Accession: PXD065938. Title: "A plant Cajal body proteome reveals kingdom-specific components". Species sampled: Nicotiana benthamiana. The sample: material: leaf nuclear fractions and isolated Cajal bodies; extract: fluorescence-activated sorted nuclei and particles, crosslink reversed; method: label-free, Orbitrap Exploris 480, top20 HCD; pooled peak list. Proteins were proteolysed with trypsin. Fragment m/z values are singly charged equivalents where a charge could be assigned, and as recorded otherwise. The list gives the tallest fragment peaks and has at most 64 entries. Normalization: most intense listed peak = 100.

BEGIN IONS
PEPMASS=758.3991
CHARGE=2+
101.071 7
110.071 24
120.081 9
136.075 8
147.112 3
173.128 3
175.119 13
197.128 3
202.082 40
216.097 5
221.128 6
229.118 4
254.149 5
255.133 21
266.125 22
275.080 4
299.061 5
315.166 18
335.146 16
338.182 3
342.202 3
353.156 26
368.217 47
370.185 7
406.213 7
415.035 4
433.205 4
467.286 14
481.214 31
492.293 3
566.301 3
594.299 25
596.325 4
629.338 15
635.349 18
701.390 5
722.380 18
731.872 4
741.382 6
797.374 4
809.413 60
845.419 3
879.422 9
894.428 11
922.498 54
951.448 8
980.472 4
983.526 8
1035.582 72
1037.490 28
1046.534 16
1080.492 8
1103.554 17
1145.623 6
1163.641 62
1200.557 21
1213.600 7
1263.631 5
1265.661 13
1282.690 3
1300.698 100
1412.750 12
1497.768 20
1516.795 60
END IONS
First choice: SQHQLLSSPSIYR [99%]
Mods: none
Formula: C66H106N20O21
Calculated mass: 1514.7841 Da
Mass error: -0.3 ppm
Explained intensity: 54%
Bond coverage: 9 of 12
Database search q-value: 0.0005
Identified fragments:
* 175.119 = y1
* 338.182 = y2
* 635.349 = y5
* 722.380 = y6
* 809.413 = y7
* 922.498 = y8
* 1035.582 = y9
* 1163.641 = y10
* 1300.698 = y11
* 216.097 = b2
* 353.156 = b3
* 481.214 = b4
* 594.299 = b5
* 1145.623 = y10-H2O
* 1282.690 = y11-H2O
* 335.146 = b3-H2O
* 566.301 = a5
* 266.125 = internal QH
* 492.293 = internal HQLL
* 101.071 = imm(Q)
* 110.071 = imm(H)
* 136.075 = imm(Y)